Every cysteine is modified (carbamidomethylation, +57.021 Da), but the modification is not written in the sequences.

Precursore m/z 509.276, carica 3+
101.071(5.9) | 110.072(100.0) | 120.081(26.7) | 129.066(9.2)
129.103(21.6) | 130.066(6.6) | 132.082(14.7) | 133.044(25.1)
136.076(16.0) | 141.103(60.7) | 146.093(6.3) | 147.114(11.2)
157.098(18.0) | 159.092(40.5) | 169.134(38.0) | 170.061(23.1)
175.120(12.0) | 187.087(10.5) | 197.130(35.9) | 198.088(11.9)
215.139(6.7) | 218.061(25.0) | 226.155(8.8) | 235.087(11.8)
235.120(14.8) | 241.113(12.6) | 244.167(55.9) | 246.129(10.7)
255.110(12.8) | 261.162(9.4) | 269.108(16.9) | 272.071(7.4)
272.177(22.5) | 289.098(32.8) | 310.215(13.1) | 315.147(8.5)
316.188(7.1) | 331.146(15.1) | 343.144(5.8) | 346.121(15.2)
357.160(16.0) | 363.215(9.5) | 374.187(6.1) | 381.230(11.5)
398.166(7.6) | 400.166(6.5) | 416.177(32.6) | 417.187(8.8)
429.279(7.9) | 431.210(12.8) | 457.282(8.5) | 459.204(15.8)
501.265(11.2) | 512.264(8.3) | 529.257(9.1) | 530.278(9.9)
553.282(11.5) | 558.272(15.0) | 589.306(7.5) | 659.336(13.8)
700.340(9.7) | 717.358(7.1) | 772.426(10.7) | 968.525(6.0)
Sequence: VGACGLPVIFMHPK
How sure: confident, 99%
Monoisotopic mass: 1524.7945 Da
Backbone bonds with an ion: 8 of 13
Taxon: Clonorchis sinensis
Observed mass: 1524.806 Da
Peak assignments:
| m/z | ion |
|---|---|
| 110.072 | imm(H) |
| 120.081 | imm(F) |
| 129.103 | a2+ |
| 133.044 | imm(C(cam)) |
| 147.114 | y1+ |
| 157.098 | b2+ |
| 226.155 | y2-H2O+ |
| 244.167 | y2+ |
| 289.098 | internal GAC |
| 310.215 | internal LPV |
| 331.146 | internal CGL |
| 346.121 | internal GACG |
| 363.215 | y3-H2O+ |
| 381.230 | y3+ |
| 416.177 | internal FMH |
| 457.282 | internal PVIF |
| 512.264 | y4+ |
| 530.278 | a6+ |
| 558.272 | b6+ |
| 659.336 | y5+ |
| 772.426 | y6+ |
| 968.525 | y8+ |

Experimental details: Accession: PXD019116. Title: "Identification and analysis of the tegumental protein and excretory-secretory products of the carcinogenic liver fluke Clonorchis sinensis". Species in the dataset: Rattus norvegicus and Clonorchis sinensis. Conditions of this sample: time: adult stage. enzyme=trypsin. Mass spectrometer: LTQ Orbitrap Elite.